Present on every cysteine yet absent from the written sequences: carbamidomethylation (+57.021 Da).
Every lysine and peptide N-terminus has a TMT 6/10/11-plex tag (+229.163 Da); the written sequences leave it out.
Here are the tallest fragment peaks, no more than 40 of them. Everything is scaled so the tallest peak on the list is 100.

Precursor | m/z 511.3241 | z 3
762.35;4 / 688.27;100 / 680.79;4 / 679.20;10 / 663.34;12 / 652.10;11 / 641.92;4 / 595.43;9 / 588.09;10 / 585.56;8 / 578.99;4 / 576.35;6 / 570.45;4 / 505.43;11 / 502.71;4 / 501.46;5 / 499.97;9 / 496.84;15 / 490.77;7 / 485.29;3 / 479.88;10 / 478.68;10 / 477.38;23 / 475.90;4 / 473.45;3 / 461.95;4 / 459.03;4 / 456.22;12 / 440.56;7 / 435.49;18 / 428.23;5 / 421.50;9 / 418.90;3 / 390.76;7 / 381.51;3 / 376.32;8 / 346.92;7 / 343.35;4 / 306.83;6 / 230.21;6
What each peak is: 343.35 (b1), 376.32 (y1), 428.23 (a2), 435.49 (b5²⁺), 456.22 (b2), 477.38 (y2), 478.68 (b6²⁺), 505.43 (prec-H2O³⁺), 576.35 (y3), 578.99 (b8²⁺), 595.43 (y8²⁺ or b3-NH3), 663.34 (y4)
Likeliest peptide: LLRQESVTK
P(correct): 99%
Modifications: only the fixed ones
Theoretical neutral mass: 1530.9499 Da
Bonds covered: 6 of 8
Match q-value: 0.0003
Protein: Cullin-5 (CUL5, Q93034)
Protein positions: 29-37
Stretches of unproven order: R3-E5

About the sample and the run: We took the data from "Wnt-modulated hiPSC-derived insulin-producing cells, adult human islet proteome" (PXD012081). The sample is from Homo sapiens. Sample conditions: run type: fraction series; material: hiPSC-derived pancreatic endocrine cells and adult pancreatic islets (mixed in TMT pool); extract: basic pH reversed-phase peptide fraction. The peptides come from proteins digested with trypsin. Instrument and fragmentation method: Orbitrap Fusion, CID. Fragment m/z values are accurate only to about 0.5.